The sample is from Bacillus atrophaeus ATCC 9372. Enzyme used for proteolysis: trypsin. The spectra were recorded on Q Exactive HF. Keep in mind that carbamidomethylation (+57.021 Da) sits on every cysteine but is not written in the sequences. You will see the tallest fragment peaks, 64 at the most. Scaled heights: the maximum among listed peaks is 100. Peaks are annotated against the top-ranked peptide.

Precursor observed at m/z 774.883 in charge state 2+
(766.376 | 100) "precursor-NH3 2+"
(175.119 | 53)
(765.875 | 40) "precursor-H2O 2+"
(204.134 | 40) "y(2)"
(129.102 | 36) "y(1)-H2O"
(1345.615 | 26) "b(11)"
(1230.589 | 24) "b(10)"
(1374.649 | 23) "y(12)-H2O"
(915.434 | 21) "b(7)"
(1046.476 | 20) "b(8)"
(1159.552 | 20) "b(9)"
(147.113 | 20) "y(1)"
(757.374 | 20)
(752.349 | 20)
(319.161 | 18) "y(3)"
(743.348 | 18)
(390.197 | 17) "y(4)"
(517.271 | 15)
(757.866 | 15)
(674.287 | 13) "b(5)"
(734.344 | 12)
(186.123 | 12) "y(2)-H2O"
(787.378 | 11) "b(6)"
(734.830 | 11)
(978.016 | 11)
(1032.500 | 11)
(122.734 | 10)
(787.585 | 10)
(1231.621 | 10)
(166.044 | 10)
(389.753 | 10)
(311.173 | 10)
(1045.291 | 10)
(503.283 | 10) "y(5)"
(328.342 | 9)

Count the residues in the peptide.
Residues: 13.

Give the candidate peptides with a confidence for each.
RECEVLQMLADGK
Match confidence: 99%

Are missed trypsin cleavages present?
1, C-terminal to R1.